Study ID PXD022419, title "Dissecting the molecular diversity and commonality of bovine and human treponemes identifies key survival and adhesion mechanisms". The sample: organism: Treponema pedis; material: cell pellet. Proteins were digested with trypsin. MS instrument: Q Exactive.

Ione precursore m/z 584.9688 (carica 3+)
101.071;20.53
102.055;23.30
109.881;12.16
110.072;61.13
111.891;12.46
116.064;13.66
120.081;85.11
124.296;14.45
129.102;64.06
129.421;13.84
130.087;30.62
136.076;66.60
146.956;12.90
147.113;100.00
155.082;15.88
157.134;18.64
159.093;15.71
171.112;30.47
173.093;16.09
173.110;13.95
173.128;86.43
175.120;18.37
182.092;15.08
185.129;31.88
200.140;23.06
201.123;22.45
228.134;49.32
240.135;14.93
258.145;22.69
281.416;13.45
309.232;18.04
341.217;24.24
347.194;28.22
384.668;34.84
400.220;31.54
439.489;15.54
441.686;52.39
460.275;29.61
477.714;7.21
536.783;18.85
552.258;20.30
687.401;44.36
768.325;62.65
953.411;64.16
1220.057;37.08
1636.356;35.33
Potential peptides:
* RHEETDNALNILAEK (99%)
Monoisotopic mass: 1751.8802 Da; Source protein: Metallo-beta-lactamase (TPE_1734, S6A0J0); Residues: 222-236; Neutral mass: 1751.885 Da
Assigned peaks:
- y1, 147.113
- y3, 347.194
- y4, 460.275
- y6, 687.401
- b4, 552.258
- b6, 768.325
- b6(2+), 384.668
- b7(2+), 441.686
- b8, 953.411
- y1-H2O, 129.102
- y1-NH3, 130.087
- y2-H2O, 258.145
- int. LNI, 341.217
- E immonium, 102.055
- H immonium, 110.072